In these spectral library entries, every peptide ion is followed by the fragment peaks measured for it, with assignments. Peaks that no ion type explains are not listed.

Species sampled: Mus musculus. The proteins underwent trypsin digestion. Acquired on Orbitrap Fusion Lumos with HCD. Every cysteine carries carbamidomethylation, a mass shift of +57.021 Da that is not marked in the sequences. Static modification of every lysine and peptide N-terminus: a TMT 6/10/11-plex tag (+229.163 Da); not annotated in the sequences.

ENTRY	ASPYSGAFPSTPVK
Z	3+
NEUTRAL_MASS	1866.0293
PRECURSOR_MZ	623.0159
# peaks
120.081: 17.30 = F immonium
136.076: 2.04 = Y immonium
157.097: 3.73 = internal-SP-CO
167.081: 11.43 = internal-SP-H2O
169.133: 3.99 = internal-PV-CO
171.113: 1.56 = internal-TP-CO
185.092: 6.64 = internal-SP
197.128: 1.36 = internal-PV
199.108: 1.21 = internal-TP
217.133: 1.33 = internal-FP-CO
230.170: 27.16 = intact tag
245.128: 1.42 = internal-FP
268.129: 15.49 = internal-PST-H2O
273.212: 3.68 = a1+
286.140: 3.57 = internal-PST
286.702: 16.06 = y3++
301.207: 9.14 = b1+
328.220: 6.46 = y4-H2O++
330.144: 1.59 = internal-SPY-H2O
337.226: 3.19 = y4++
348.155: 1.49 = internal-SPY
360.244: 4.26 = a2+
370.228: 2.84 = b2-H2O+
376.275: 49.35 = y1+
388.239: 26.79 = b2+
429.268: 2.53 = y6++
457.297: 2.48 = a3+
475.344: 22.89 = y2+
485.292: 2.15 = b3+
572.396: 100.00 = y3+
620.360: 5.65 = a4+
648.354: 11.64 = b4+
655.433: 4.00 = y4-H2O+
673.444: 12.62 = y4+
707.392: 3.63 = a5+
717.376: 1.48 = b5-H2O+
735.386: 11.32 = b5+
742.470: 1.82 = y5-H2O+
760.476: 15.14 = y5+
764.412: 4.90 = a6+
774.397: 5.07 = b6-H2O+
792.408: 61.85 = b6+
835.450: 37.84 = a7+
839.516: 2.52 = y6-H2O+
845.435: 1.42 = b7-H2O+
857.528: 34.01 = y6+
863.445: 81.46 = b7+
982.518: 17.70 = a8+
1010.514: 24.11 = b8+
Est. probability: 99%

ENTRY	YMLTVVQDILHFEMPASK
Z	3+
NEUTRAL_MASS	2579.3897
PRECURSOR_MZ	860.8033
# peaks
110.071: 18.18 = H immonium
120.081: 1.49 = F immonium
201.123: 3.39 = internal-TV
216.098: 2.28 = internal-QD-CO
223.155: 3.86 = internal-LH-CO
228.134: 7.76 = internal-VQ
230.170: 54.74 = intact tag
244.093: 18.33 = internal-QD
249.123: 2.89 = internal-FE-CO
251.150: 13.81 = internal-LH
256.129: 2.30 = internal-PAS
257.139: 14.73 = internal-HF-CO
277.118: 6.91 = internal-FE
285.134: 20.58 = internal-HF
328.169: 2.54 = internal-MLT-H2O
343.161: 19.73 = internal-VQD
346.180: 2.65 = internal-MLT
357.177: 3.53 = internal-QDI
364.234: 3.38 = internal-ILH
365.238: 10.24 = a1+
376.275: 19.03 = y1+
393.233: 28.49 = b1+
396.166: 22.97 = internal-HFE-H2O
398.219: 5.27 = internal-LHF
414.177: 10.55 = internal-HFE
442.230: 2.90 = internal-VVQD
445.297: 1.50 = y2-H2O+
456.245: 1.82 = internal-VQDI
463.308: 30.69 = y2+
496.279: 7.54 = a2+
524.274: 41.11 = b2+
527.260: 3.79 = internal-LHFE
534.344: 12.49 = y3+
545.217: 3.43 = internal-HFEM
588.308: 1.68 = y8++
609.362: 7.78 = a3+
613.386: 4.59 = y4-H2O+
631.397: 100.00 = y4+
637.358: 41.46 = b3+
710.411: 5.31 = a4+
720.395: 32.28 = b4-H2O+
738.405: 78.32 = b4+
744.427: 1.70 = y5-H2O+
762.438: 27.51 = y5+
771.930: 1.91 = b11++
809.479: 9.92 = a5+
819.463: 29.37 = b5-H2O+
837.474: 81.49 = b5+
873.469: 5.43 = y6-H2O+
891.480: 17.59 = y6+
908.550: 2.38 = a6+
936.542: 41.28 = b6+
1038.548: 19.98 = y7+
1064.602: 7.95 = b7+
1162.606: 2.90 = b8-NH3+
1175.608: 6.37 = y8+
1179.627: 64.01 = b8+
1264.716: 2.65 = a9+
1265.724: 2.67 = a9+ isotope
1288.693: 1.54 = y9+
1289.693: 1.71 = y9+ isotope
1292.711: 11.87 = b9+
1405.796: 8.04 = b10+
Est. probability: 99%

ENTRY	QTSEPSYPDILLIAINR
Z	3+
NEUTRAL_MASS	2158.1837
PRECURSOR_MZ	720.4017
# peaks
136.076: 40.31 = Y immonium
157.133: 5.11 = internal-IA-CO
167.081: 6.76 = internal-PS-H2O
175.119: 17.68 = y1+
185.092: 16.00 = internal-PS
185.128: 9.23 = internal-IA
199.180: 8.62 = internal-IL-CO
201.123: 4.98 = internal-DI-CO
213.087: 71.14 = internal-PD
217.082: 4.75 = internal-SE
227.175: 13.73 = internal-IL
228.134: 5.56 = internal-IN
229.118: 6.37 = internal-DI
230.170: 65.92 = intact tag
272.135: 15.49 = y2-NH3+
289.162: 9.07 = y2+
298.213: 10.31 = internal-LIA
326.171: 36.18 = internal-PDI
340.260: 5.21 = internal-ILL
358.228: 23.79 = b1+
376.150: 6.47 = internal-YPD
402.246: 12.60 = y3+
439.254: 12.29 = internal-PDIL
456.256: 4.50 = y4-NH3+
459.276: 17.98 = b2+
463.182: 7.67 = internal-SYPD
473.283: 29.54 = y4+
518.314: 4.81 = a3+
528.296: 7.68 = b3-H2O+
546.309: 23.35 = b3+
552.339: 6.09 = internal-PDILL
586.367: 51.17 = y5+
647.356: 24.71 = a4+
657.339: 9.27 = b4-H2O+
675.350: 100.00 = b4+
699.451: 55.08 = y6+
772.402: 13.95 = b5+
812.535: 42.43 = y7+
831.440: 13.24 = a6+
841.425: 57.47 = b6-H2O+
859.435: 51.51 = b6+
925.619: 26.29 = y8+
994.504: 24.98 = a7+
1004.488: 11.56 = b7-H2O+
1022.498: 34.35 = b7+
1040.647: 16.15 = y9+
1137.698: 49.88 = y10+
1234.577: 18.16 = b9+
Est. probability: 99%

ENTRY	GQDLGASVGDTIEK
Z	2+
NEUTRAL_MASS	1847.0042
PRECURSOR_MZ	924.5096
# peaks
230.170: 77.78 = intact tag
244.129: 3.96 = internal-SVG
274.103: 4.95 = internal-GDT
287.191: 16.54 = b1+
359.156: 11.25 = internal-SVGD
376.275: 29.44 = y1+
387.256: 9.59 = a2+
415.250: 13.31 = b2+
505.317: 21.00 = y2+
530.277: 100.00 = b3+
618.400: 12.94 = y3+
643.362: 8.12 = b4+
700.381: 34.38 = b5+
701.440: 4.09 = y4-H2O+
719.450: 20.09 = y4+
743.422: 8.01 = a6+
771.422: 18.62 = b6+
834.481: 5.56 = y5+
840.440: 16.14 = b7-H2O+
858.452: 17.64 = b7+
891.497: 15.27 = y6+
929.522: 5.68 = a8+
957.517: 7.59 = b8+
1077.596: 7.93 = y8+
1129.559: 22.52 = b10+
1230.612: 5.11 = b11+
1318.733: 5.60 = y11+
Est. probability: 99%

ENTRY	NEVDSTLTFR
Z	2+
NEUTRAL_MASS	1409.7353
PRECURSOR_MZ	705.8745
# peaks
120.081: 5.30 = F immonium
158.092: 10.63 = y1-NH3+
175.119: 46.53 = y1+
197.128: 2.83 = internal-TL-H2O
215.139: 3.85 = internal-TL
221.128: 15.02 = internal-TF-CO
230.170: 56.94 = intact tag
249.123: 9.21 = internal-TF
305.160: 23.14 = y2-NH3+
316.218: 12.08 = a1+
322.187: 10.17 = y2+
344.213: 24.98 = b1+
403.219: 2.49 = internal-STLT
406.209: 13.52 = y3-NH3+
423.235: 8.19 = y3+
445.261: 18.63 = a2+
473.255: 48.88 = b2+
519.293: 3.52 = y4-NH3+
536.319: 5.36 = y4+
544.327: 4.86 = a3+
572.324: 23.29 = b3+
619.356: 2.13 = y5-H2O+
637.367: 5.93 = y5+
670.323: 2.41 = b4-NH3+
687.350: 75.54 = b4+
696.869: 11.08 = precursor-H2O++
697.360: 14.83 = precursor-NH3++
724.398: 100.00 = y6+
746.387: 3.73 = a5+
756.372: 14.21 = b5-H2O+
774.383: 29.76 = b5+
822.397: 3.53 = y7-NH3+
839.424: 17.88 = y7+
847.435: 14.63 = a6+
857.419: 34.07 = b6-H2O+
858.407: 3.52 = b6-NH3+
875.430: 50.00 = b6+
938.493: 24.93 = y8+
960.519: 6.96 = a7+
970.502: 7.02 = b7-H2O+
988.514: 18.93 = b7+
1049.526: 6.68 = y9-H2O+
1061.566: 2.80 = a8+
1067.536: 14.88 = y9+
1071.549: 14.00 = b8-H2O+
1089.562: 11.52 = b8+
Est. probability: 99%